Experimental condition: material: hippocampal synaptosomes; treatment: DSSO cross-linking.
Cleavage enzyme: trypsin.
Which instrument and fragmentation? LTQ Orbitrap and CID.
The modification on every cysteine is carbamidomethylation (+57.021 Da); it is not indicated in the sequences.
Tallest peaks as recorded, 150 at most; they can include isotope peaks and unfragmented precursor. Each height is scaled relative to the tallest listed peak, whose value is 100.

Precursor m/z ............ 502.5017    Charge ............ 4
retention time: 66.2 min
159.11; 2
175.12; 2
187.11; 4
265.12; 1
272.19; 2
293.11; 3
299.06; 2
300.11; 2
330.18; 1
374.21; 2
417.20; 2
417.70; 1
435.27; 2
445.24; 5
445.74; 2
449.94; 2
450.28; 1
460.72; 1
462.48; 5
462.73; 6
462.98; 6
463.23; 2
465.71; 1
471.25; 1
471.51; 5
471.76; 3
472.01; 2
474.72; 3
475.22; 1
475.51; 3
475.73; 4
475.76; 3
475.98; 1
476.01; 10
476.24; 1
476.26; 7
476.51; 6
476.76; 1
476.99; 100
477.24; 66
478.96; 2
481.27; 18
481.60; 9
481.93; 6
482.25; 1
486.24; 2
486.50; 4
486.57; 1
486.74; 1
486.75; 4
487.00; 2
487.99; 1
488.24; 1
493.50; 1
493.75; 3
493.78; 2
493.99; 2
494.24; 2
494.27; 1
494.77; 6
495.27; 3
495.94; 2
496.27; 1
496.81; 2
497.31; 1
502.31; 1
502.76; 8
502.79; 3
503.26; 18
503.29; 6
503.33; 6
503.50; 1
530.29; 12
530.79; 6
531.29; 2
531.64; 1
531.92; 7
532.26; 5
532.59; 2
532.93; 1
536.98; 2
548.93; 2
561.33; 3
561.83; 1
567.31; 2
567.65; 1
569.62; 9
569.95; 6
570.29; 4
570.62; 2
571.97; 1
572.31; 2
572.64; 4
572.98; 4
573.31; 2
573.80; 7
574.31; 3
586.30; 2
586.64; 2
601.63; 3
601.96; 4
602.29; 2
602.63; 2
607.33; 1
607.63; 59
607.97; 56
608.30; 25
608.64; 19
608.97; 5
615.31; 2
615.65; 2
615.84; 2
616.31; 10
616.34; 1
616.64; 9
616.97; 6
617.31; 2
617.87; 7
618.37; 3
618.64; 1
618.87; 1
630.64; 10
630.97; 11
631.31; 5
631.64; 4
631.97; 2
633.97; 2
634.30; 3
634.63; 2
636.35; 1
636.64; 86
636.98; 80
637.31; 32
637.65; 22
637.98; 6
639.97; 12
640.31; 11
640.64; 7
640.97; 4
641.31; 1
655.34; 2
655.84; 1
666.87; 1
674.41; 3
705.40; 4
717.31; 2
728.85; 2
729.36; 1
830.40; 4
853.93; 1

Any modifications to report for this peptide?
Yes. On the peptide: oxidation on M6.

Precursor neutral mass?
(m/z − 1.00728) × 4 = 2005.978 Da.

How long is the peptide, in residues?
Its length is 17 residues.

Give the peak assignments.
175.12 is y1; 272.19 is y4++; 445.24 is y7++; 494.77 is y8++; 330.18 is y8+++; 530.29 is y9++; 573.80 is y10++; 655.34 is y11++; 728.85 is y12++; 486.24 is y12+++; 531.92 is y13+++; 853.93 is y14++; 569.62 is y14+++; 607.63 is y15+++; 636.64 is y16+++; 187.11 is b2; 474.72 is b8++; 465.71 is b8-H2O++; 159.11 is a2; 486.50 is precursor-CH4SO++++; 445.74 is y7++ iso1; 475.22 is b8++ iso1; 486.57 is y12+++ iso1; 486.75 is precursor-CH4SO++++ iso1; 487.00 is precursor-CH4SO++++ iso2; 495.27 is y8++ iso1; 530.79 is y9++ iso1; 531.29 is y9++ iso2; 532.26 is y13+++ iso1; 532.59 is y13+++ iso2; 532.93 is y13+++ iso3; 569.95 is y14+++ iso1; 570.29 is y14+++ iso2; 570.62 is y14+++ iso3; 574.31 is y10++ iso1; 607.97 is y15+++ iso1; 608.30 is y15+++ iso2; 608.64 is y15+++ iso3; 636.98 is y16+++ iso1; 637.31 is y16+++ iso2; 637.65 is y16+++ iso3; 655.84 is y11++ iso1; 729.36 is y12++ iso1

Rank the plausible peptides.
VSNLHM[+15.9949]YSAVCADVIRR [99%]

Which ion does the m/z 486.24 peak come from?
m/z 486.24 represents y12+++, namely the last 12 residues (MYSAVCADVIRR), charge 3+.

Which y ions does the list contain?
y1, y4, y7, y8, y9, y10, y11, y12, y13, y14, y15 and y16.

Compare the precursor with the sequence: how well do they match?
Using the theoretical m/z of 502.5029, one obtains an error of -2.4 ppm.

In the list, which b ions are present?
b2 and b8.